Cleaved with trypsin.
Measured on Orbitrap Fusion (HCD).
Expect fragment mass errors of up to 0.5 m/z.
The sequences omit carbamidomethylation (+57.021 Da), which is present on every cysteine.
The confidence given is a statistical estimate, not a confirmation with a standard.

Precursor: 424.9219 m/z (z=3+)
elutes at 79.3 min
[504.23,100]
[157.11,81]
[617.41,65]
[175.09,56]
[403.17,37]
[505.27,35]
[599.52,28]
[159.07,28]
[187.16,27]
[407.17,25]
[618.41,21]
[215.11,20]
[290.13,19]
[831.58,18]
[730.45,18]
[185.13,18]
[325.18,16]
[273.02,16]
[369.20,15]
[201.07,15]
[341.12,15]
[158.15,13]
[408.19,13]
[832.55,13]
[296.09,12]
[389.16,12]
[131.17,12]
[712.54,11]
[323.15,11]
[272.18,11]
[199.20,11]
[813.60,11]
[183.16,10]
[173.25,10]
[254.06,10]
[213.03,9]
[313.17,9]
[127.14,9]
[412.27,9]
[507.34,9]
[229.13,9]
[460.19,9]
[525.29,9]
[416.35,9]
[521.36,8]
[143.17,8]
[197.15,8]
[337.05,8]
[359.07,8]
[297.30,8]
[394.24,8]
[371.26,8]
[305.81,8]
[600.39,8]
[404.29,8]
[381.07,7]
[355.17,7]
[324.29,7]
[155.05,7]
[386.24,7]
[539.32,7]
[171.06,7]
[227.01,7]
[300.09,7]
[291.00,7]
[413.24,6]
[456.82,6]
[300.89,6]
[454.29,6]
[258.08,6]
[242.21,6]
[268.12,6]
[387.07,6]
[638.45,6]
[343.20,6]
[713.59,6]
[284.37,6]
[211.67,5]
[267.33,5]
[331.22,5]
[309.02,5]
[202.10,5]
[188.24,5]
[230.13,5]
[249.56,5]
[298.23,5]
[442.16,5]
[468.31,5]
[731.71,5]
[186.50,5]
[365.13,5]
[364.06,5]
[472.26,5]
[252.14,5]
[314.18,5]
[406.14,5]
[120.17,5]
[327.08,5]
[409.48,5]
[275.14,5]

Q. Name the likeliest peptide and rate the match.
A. ALSAVTLLTLDR
Estimated confidence: high

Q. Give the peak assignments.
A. [(157.11, "a2 or y1-H2O"), (175.09, "y1"), (185.13, "b2"), (272.18, "b3 or b6(2+)"), (290.13, "y2"), (325.18, "b4-H2O"), (343.20, "b4"), (386.24, "y3-NH3"), (403.17, "y3"), (404.29, "y3 iso1"), (416.35, "y7(2+)"), (442.16, "b5"), (504.23, "y4"), (505.27, "y4 iso1"), (525.29, "b6-H2O"), (617.41, "y5"), (618.41, "y5 iso1"), (730.45, "y6"), (831.58, "y7"), (832.55, "y7 iso1")]

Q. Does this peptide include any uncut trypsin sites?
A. Count: 0.